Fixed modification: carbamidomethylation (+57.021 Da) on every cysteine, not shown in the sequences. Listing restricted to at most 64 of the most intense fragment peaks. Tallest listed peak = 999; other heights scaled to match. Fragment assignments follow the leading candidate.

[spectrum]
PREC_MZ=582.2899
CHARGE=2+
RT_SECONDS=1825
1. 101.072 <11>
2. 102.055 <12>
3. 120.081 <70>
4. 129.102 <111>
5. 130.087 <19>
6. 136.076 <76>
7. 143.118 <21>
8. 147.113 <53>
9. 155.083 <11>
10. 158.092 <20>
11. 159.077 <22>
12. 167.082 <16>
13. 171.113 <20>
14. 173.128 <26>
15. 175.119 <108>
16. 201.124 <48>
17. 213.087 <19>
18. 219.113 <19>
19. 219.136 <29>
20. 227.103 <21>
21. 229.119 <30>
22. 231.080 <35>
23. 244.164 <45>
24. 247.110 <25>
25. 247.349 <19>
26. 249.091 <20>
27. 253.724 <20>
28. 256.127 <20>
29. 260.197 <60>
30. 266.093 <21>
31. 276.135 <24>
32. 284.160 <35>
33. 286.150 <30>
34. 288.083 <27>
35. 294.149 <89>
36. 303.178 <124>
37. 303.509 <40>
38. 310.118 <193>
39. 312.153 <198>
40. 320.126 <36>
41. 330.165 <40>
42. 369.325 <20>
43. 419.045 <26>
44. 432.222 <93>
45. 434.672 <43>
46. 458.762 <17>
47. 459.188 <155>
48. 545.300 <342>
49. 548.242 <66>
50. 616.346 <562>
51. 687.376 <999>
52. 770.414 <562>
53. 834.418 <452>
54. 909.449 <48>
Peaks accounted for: 101.072: immonium Q, 102.055: immonium E, 158.092: y1-17, 175.119: y1, 201.124: a2, 229.119: b2, 231.080: internal TM[+15.9949]-18, 249.091: internal TM[+15.9949], 286.150: y2-17, 303.178: y2, 312.153: b3-18, 320.126: internal TM[+15.9949]A, 330.165: b3, 432.222: y3, 459.188: b4-18, 545.300: y4, 548.242: b5, 616.346: y5, 687.376: y6, 770.414: y7-64, 834.418: y7
Proposed sequence: [+27.9949]-SLTM[+15.9949]AALEQR 90%
PTMs: formylation on the N-terminus and oxidation on M4
Molecular formula: C47H82N14O18S
Monoisotopic mass: 1162.5652 Da
Precursor error: +0.0 ppm
Intensity explained: 75%
Bonds covered: 8 of 9
Organism: Chlamydomonas reinhardtii
Measured neutral mass: 1162.565 Da
Order not fixed by the main ion series: S1-L2

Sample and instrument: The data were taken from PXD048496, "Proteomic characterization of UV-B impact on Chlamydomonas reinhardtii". Material from Chlamydomonas reinhardtii was analysed. Conditions of this sample: material: cells, membrane-enriched pellet; treatment: control (UV-B blocked); time: 16 h; medium: High Salt Medium. Digestion protease: trypsin. Acquisition instrument: Q Exactive HF.